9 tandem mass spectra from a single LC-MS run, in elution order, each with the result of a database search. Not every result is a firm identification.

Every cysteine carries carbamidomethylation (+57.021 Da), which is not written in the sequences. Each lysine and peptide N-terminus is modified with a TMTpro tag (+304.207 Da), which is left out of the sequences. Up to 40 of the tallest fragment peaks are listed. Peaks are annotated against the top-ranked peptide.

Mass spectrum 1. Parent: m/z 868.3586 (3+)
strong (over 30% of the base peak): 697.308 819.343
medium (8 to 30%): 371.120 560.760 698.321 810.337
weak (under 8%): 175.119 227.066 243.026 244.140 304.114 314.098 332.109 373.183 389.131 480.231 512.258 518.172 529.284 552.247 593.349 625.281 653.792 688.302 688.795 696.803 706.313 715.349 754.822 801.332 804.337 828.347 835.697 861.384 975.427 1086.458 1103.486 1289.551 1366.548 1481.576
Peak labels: 175.119 y1, 480.231 y8-H3PO4++, 696.803 y13-H3PO4++, 835.697 parent-H3PO4+++
Proposed peptides:
1. SSEESSSDSGSSDS[+79.9663]EEERATR - 0.30
2. SSEESSSDSGSSDSEEERAT[+79.9663]R - 0.25
The fragments leave the site open.

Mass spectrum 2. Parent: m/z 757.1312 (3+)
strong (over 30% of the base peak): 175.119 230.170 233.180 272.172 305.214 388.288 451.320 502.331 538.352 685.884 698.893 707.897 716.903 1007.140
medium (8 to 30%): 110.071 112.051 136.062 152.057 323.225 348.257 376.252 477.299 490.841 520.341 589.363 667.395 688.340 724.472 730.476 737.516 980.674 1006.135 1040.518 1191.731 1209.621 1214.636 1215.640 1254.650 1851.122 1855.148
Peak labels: 451.320 y1, 980.674 y3, 490.841 y3++, 737.516 b1, 1191.731 b7-H3PO4, 724.472 parent-H3PO4+++, 305.214 intact tag
Proposed peptides:
1. KATGAAT[+79.9663]PKK - 0.70
2. KAT[+79.9663]GAATPKK - 0.20
The fragments leave the site open.

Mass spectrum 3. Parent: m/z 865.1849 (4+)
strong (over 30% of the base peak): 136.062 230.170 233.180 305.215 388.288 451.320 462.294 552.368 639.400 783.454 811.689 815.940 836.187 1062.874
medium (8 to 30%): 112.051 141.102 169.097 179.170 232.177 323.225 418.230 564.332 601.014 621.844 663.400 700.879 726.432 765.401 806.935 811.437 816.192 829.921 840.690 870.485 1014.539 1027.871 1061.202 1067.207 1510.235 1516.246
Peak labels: 451.320 y1, 552.368 y2, 462.294 b3++, 700.879 b8++, 765.401 b9++, 829.921 b10++, 840.690 parent-H3PO4++++, 663.400 EKT internal, 305.215 intact tag
Proposed peptides:
1. KADSSSSEEESSS[+79.9663]SEEEKTK - 0.25
2. KADSSSSEEESSSS[+79.9663]EEEKTK - 0.25
3. KADSSSSEEESS[+79.9663]SSEEEKTK - 0.20
4. KADSSSSEEES[+79.9663]SSSEEEKTK - 0.15
The fragments leave the site open.

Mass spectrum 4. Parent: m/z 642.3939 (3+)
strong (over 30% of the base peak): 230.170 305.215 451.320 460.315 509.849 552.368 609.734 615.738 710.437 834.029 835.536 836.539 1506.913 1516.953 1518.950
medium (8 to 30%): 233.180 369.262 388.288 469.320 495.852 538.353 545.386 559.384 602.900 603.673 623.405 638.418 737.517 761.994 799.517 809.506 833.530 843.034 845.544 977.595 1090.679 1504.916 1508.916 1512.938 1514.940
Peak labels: 451.320 y1, 552.368 y2, 623.405 y3, 710.437 y4, 809.506 y5, 737.517 b1, 369.262 b1++, 977.595 y7-H3PO4, 1090.679 y8-H3PO4, 460.315 b3-H3PO4++, 509.849 b4-H3PO4++, 559.384 b5-H3PO4++, 602.900 b6-H3PO4++, 638.418 b7-H3PO4++, 609.734 parent-H3PO4+++, 305.215 intact tag
Proposed peptides:
1. KIS[+79.9663]VVSATK - 0.99
Modified residues: phosphorylation on S3
Share of listed intensity explained: 46%
Stretches of unproven order: I2-V4

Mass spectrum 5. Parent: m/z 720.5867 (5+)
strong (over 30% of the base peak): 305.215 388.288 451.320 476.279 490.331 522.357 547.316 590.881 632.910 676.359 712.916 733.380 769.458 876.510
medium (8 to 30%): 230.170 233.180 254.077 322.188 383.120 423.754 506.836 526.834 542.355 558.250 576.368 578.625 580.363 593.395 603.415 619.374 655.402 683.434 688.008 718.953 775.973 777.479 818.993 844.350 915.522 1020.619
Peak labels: 451.320 y1, 580.363 y2, 506.836 y3++, 542.355 y4++, 590.881 y5++, 655.402 y6++, 712.916 y7++, 769.458 y8++, 818.993 y9++, 476.279 b2, 547.316 b3, 676.359 b4, 733.380 b5, 490.331 GK internal, 603.415 GKL internal, 619.374 EGK internal, 305.215 intact tag
Proposed peptides:
1. GNAEGSS[+79.9663]DEEGKLVIDEPAKEK - 0.55
2. GNAEGS[+79.9663]SDEEGKLVIDEPAKEK - 0.45
The fragments leave the site open.

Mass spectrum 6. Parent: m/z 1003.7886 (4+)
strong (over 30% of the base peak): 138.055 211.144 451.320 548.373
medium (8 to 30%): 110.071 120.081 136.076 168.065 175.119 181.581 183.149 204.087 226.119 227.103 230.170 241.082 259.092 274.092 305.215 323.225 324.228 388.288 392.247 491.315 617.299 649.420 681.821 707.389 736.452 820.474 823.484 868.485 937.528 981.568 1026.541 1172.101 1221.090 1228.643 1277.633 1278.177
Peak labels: 451.320 y1, 548.373 y2, 649.420 y3, 736.452 y4, 823.484 y5, 937.528 y6, 392.247 b1, 491.315 b2, 707.389 b4, 820.474 b5, 1221.090 b17++, 1277.633 b18++, 1026.541 b14-H3PO4++, 1172.101 b17-H3PO4++, 1228.643 b18-H3PO4++, 1278.177 b19-H3PO4++, 183.149 PI-CO internal, 211.144 PI internal, 324.228 PII internal, 136.076 immonium Y, 305.215 intact tag
Proposed peptides:
1. SVSEINS[+79.9663]DDELSGKGYALVPIIVNSSTPK - 0.95
Modified residues: phosphorylation on S7
Share of listed intensity explained: 62%
Stretches of unproven order: S3-E4, N6-A17, V19-V23

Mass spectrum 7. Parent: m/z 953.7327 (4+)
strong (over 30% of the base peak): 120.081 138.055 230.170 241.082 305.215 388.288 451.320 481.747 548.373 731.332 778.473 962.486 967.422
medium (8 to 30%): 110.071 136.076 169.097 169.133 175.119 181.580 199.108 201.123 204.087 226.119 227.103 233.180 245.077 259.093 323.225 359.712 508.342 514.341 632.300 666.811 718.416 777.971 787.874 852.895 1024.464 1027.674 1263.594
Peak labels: 451.320 y1, 1027.674 y4, 514.341 y4++, 777.971 y9++, 718.416 b4, 359.712 b4++, 962.486 b6, 481.747 b6++, 1263.594 b8, 632.300 b8++, 666.811 b9-H3PO4++, 731.332 b10-H3PO4++, 787.874 b11-H3PO4++, 967.422 b14-H3PO4++, 201.123 LS internal, 245.077 DE internal, 305.215 intact tag, 778.473 y9++ M+1
Proposed peptides:
1. RAADEDWDS[+79.9663]ELEDDLLGEDLLSGKK - 0.90
Modified residues: phosphorylation on S9
Share of listed intensity explained: 53%
Stretches of unproven order: R1-D4, E5-D6, W7-D8, S9-L16, G17-L21, S22-K24

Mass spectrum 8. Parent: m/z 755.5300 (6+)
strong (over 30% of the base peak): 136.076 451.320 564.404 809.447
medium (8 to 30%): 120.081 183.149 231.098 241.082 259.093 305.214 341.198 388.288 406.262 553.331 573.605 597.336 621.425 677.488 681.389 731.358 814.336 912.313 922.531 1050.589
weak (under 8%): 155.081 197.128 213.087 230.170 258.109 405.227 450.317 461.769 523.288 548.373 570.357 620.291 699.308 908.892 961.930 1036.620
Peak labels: 451.320 y1, 564.404 y2, 677.488 y3, 1036.620 y6, 406.262 b1, 553.331 b2, 681.389 b3, 809.447 b4, 922.531 b5, 1050.589 b6, 155.081 PG internal, 213.087 DP internal, 231.098 TE internal, 241.082 EE-H2O internal, 258.109 QE internal, 259.093 EE internal, 523.288 PSAGPL internal, 120.081 immonium F, 136.076 immonium Y, 305.214 intact tag
Proposed peptides:
1. TFQQIQEEEDDDYPGSYS[+79.9663]PQDPSAGPLLTEELIK - 0.45
2. TFQQIQEEEDDDY[+79.9663]PGSYSPQDPSAGPLLTEELIK - 0.10
3. TFQQIQEEEDDDYPGS[+79.9663]YSPQDPSAGPLLTEELIK - 0.10
4. TFQQIQEEEDDDYPGSY[+79.9663]SPQDPSAGPLLTEELIK - 0.10
The fragments leave the site open.

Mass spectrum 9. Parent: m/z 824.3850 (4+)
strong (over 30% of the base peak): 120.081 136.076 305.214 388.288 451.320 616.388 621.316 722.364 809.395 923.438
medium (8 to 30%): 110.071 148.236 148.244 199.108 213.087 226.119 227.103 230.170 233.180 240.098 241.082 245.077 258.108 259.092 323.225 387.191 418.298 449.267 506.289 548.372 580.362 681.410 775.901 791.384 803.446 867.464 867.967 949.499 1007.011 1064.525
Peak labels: 451.320 y1, 580.362 y2, 681.410 y3, 449.267 b2, 506.289 b3, 621.316 b4, 722.364 b5, 809.395 b6, 923.438 b7, 616.388 y8-H3PO4++, 867.464 y12-H3PO4++, 791.384 b6-H2O, 241.082 EE-H2O internal, 245.077 ED internal, 259.092 EE internal, 120.081 immonium F, 136.076 immonium Y, 305.214 intact tag
Proposed peptides:
1. GSGDTSNFDDYEEEDIRVS[+79.9663]ITEK - 0.95
Modified residues: phosphorylation on S19
Share of listed intensity explained: 63%
Stretches of unproven order: G1-S2, F8-I20

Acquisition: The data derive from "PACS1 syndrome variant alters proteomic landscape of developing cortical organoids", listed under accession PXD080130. Material from Homo sapiens was analysed. Organoids were sonicated and digested with trypsin on S-Traps, then labelled in five TMTpro 16-plexes with a pooled reference channel. Peptides were split for high-pH reverse-phase fractionation (8 fractions) and Fe-NTA phosphopeptide enrichment (5 fractions), then analysed on an Orbitrap Fusion Lumos. Sample conditions: material: cortical organoids. Digestion enzyme: trypsin. Spectra were recorded on Orbitrap Fusion Lumos using HCD fragmentation.